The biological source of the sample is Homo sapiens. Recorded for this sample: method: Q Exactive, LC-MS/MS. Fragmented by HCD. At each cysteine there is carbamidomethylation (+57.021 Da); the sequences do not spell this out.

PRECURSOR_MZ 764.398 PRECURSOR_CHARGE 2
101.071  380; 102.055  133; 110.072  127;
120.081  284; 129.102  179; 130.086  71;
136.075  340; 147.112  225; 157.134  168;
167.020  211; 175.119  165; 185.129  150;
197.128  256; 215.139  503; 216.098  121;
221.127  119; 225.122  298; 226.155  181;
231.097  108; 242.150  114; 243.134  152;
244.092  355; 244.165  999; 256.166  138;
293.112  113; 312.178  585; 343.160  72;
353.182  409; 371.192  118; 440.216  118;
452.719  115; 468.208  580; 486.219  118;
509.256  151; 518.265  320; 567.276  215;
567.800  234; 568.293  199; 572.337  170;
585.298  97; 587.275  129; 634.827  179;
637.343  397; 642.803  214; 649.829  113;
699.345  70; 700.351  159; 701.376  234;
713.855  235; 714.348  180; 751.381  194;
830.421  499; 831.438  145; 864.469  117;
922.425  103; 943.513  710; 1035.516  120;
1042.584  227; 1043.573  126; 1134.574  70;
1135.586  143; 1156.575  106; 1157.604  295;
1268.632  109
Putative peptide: ELQDVLEETNIPK
Confidence in the match: confident, 99%
Lower-ranked matches: nothing close
Formula: C66H110N16O25
Intensity explained: 54%
Bond coverage: 9 of 12
Observed mass: 1526.781 Da
Residues whose order the peaks leave open: E1-L2, T9-I11
Peak annotations: imm Q at 101.071, a1 at 102.055, y1-H2O at 129.102, y1-NH3 at 130.086, y1 at 147.112, a2 at 215.139, TN internal at 216.098, b2-H2O at 225.122, y2-H2O at 226.155, ET internal at 231.097, LQ internal at 242.150, b2 at 243.134, QD internal at 244.092, y2 at 244.165, QDV internal at 343.160, b3-H2O at 353.182, b3 at 371.192, b4-H2O at 468.208, b4 at 486.219, b5-H2O at 567.276, y5 at 572.337, y11-NH3²⁺ at 634.827, y6 at 701.376, y7 at 830.421, y8 at 943.513, y9 at 1042.584, y10 at 1157.604, y11-NH3 at 1268.632